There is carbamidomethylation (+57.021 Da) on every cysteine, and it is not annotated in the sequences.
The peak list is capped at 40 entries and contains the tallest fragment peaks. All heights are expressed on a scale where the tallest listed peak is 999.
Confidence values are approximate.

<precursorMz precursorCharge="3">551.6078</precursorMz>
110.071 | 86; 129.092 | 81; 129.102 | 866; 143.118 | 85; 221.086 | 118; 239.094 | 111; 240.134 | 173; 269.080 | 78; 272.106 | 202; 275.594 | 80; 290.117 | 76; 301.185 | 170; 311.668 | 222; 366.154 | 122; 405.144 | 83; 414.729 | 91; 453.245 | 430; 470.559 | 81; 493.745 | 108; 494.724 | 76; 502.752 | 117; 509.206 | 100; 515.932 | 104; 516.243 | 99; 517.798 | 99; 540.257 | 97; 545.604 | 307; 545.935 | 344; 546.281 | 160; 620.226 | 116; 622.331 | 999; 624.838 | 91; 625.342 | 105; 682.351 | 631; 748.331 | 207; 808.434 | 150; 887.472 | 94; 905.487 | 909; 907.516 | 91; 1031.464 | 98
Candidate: unassigned

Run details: The sample was taken from Homo sapiens. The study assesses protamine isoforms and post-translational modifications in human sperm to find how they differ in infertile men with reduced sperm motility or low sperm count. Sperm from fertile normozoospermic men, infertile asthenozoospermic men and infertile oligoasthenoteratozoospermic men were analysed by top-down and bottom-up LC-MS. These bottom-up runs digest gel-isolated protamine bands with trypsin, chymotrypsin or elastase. Conditions of this sample: material: sperm; extract: acid-extracted protamines, gel bands of protamine 1 and 2. The peptides result from digestion with trypsin. The mass spectrometer was Orbitrap Fusion Lumos.